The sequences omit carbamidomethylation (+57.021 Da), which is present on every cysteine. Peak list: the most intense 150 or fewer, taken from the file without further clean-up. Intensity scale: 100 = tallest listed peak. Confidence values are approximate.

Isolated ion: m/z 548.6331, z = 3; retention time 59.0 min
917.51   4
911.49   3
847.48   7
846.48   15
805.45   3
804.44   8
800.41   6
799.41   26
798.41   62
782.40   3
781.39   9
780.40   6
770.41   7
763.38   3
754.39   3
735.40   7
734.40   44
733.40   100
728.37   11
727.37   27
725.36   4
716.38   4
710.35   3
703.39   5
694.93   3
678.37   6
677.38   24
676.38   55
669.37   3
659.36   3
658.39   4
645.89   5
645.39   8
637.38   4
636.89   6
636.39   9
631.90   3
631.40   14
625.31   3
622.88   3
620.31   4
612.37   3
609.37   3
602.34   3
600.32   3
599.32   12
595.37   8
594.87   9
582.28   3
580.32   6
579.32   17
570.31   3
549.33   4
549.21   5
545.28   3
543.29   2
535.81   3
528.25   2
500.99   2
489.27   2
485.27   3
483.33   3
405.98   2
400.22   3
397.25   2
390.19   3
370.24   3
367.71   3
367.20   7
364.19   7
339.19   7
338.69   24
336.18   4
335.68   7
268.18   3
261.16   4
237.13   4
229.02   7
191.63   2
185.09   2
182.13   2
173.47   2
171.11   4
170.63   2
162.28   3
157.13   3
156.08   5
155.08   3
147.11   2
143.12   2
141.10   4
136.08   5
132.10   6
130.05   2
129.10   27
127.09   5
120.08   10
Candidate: KQVENAGAIGPSRFGL
Posterior probability: 99%
PTMs: none
Formula: C72H118N22O22
Precursor mass error: -1.0 ppm
Bond coverage: 9 of 15
Species: Homo sapiens
Observed mass: 1642.877 Da
Fragment matches:
120.08  b_2-H2O 2+
127.09  internal GP-CO
132.10  y_1
155.08  internal GP
171.11  y_2-H2O
185.09  internal PS
335.68  b_6 2+
336.18  b_6 2+ iso1
338.69  y_6 2+
339.19  y_6 2+ iso1
364.19  b_7 2+
367.20  y_7 2+
367.71  y_7 2+ iso1
485.27  b_4
545.28  internal PSRFG
579.32  y_5
580.32  y_5 iso1
599.32  b_5
600.32  b_5 iso1
659.36  y_6-NH3
676.38  y_6
677.38  y_6 iso1
710.35  b_7-NH3
727.37  b_7
728.37  b_7 iso1
733.40  y_7
734.40  y_7 iso1
735.40  y_7 iso2
770.41  a_8
780.40  b_8-H2O
781.39  b_8-NH3
798.41  b_8
799.41  b_8 iso1
800.41  b_8 iso2
846.48  y_8
847.48  y_8 iso1
911.49  b_9
917.51  y_9

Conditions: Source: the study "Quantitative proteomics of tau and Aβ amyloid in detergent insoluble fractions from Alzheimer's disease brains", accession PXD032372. Sample source (organism): Homo sapiens. Conditions of this sample: material: frontal cortex; clinical group: Alzheimer's disease. For digestion, Lys-N was used. Recorded with HCD fragmentation (instrument: Orbitrap Eclipse).